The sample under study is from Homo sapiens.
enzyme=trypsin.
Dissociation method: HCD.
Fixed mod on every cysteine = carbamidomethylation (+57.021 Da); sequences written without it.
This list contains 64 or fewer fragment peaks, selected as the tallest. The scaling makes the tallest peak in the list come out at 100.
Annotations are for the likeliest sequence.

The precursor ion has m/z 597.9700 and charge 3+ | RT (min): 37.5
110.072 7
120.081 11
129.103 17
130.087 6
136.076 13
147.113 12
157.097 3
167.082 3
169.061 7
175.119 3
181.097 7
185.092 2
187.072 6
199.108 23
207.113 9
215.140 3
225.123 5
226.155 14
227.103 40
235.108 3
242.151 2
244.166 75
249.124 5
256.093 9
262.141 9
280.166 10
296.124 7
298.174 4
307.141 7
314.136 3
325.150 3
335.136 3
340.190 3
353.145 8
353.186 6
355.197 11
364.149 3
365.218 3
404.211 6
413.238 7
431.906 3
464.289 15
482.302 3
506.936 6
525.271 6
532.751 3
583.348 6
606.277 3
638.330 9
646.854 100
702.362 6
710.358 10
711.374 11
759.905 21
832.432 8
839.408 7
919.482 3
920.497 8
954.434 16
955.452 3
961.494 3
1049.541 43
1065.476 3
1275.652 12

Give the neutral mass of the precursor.
Mass (neutral) 1790.888 Da, computed as (m/z − 1.00728) × 3.

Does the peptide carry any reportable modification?
No, nothing to report.

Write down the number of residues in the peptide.
The peptide is 16 residues long.

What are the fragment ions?
129.103 -> y1-H2O | 130.087 -> y1-NH3 | 147.113 -> y1 | 157.097 -> internal-SP-CO | 167.082 -> internal-SP-H2O | 169.061 -> b2-H2O | 185.092 -> internal-SP | 187.072 -> b2 | 199.108 -> internal-PE-CO | 226.155 -> y2-H2O | 227.103 -> internal-PE | 244.166 -> y2 | 256.093 -> b3-H2O | 296.124 -> internal-SPE-H2O | 314.136 -> internal-SPE | 340.190 -> y6-H2O++ | 353.145 -> b4-H2O | 355.197 -> y3-H2O | 506.936 -> y13+++ | 583.348 -> y5 | 646.854 -> y11++ | 710.358 -> internal-PLDRNN | 711.374 -> y12++ | 759.905 -> y13++

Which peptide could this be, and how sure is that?
- EGSPEPLDRNNPLEPK [0.99]